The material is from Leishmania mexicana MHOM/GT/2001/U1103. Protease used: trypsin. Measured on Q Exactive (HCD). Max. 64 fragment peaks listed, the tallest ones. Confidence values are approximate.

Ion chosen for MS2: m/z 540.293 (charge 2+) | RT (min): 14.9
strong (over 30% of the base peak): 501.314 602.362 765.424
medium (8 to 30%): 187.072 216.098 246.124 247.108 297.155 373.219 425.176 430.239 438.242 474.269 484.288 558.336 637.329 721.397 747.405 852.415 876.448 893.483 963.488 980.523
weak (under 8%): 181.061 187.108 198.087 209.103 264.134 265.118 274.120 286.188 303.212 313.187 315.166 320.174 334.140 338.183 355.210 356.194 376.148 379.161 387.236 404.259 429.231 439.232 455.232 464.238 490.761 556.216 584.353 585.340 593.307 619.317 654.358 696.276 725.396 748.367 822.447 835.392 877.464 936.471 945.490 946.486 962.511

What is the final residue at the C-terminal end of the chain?
Lysine, i.e. K.

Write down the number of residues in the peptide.
A total of 9 residues.

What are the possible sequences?
VSQYTPTRK, high, 90%

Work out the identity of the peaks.
187.108: b2
198.087: int(SQ-H2O)
216.098: int(SQ)
247.108: int(YT-H2O)
265.118: int(YT)
286.188: y2-NH3
297.155: b3-H2O
303.212: y2
315.166: b3
355.210: int(PTR)
379.161: int(SQY)
387.236: y3-NH3
404.259: y3
438.242: y7-H2O^2
484.288: y4-NH3
490.761: y8^2
501.314: y4
584.353: y5-H2O
585.340: y5-NH3
602.362: y5
765.424: y6
893.483: y7
962.511: y8-H2O
963.488: y8-NH3
980.523: y8

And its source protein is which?
Trichohyalin-plectin-homology domain-containing protein (LMXM_36_4910, E9ATS5), residues 27 to 35.